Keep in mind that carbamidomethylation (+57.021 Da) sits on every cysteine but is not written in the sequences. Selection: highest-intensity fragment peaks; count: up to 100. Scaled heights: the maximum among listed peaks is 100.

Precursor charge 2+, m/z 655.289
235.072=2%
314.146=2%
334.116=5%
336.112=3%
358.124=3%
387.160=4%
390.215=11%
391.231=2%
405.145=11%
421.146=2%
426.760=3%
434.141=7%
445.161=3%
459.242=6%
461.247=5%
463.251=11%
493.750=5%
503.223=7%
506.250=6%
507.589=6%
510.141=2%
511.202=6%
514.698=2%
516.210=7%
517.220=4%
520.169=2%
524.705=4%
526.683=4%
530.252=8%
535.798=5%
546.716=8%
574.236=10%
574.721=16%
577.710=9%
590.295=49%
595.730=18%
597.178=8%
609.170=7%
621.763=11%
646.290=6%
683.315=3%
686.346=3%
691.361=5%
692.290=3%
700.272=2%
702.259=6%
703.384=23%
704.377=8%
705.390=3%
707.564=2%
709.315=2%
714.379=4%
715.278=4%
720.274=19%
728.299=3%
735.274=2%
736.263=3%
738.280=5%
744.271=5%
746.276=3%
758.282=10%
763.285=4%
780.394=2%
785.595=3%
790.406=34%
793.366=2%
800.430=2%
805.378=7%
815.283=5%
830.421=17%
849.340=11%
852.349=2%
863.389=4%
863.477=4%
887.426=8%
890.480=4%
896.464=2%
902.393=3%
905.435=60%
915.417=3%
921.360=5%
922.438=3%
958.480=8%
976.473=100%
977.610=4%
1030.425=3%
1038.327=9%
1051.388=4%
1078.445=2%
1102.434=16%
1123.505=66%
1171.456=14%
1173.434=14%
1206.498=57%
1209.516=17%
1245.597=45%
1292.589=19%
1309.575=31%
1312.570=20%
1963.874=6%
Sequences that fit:
1. DAM(ox)ADSLEAQSR (99%)
Modifications: oxidation on M3
Intensity explained: 43%
Bonds covered: 8 of 11
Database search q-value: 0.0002
Stretches of unproven order: D1-A2, Q10-R12
Peak assignments: 976.473 [y9], 1123.505 [y10], 905.435 [y8], 590.295 [y5], 790.406 [y7], 1309.575 [precursor], 703.384 [y6], 720.274 [b7], 390.215 [y3], 849.340 [b8], 405.145 [b4], 887.426 [y8-18], 646.290 [precursor-18^2], 461.247 [y4], 692.290 [a7], 1030.425 [b10-18], 686.346 [y6-17], 520.169 [b5]

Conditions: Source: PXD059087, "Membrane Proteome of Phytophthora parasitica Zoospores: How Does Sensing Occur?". The sample comes from Phytophthora nicotianae. Digestion enzyme: trypsin. Data were collected on timsTOF Pro.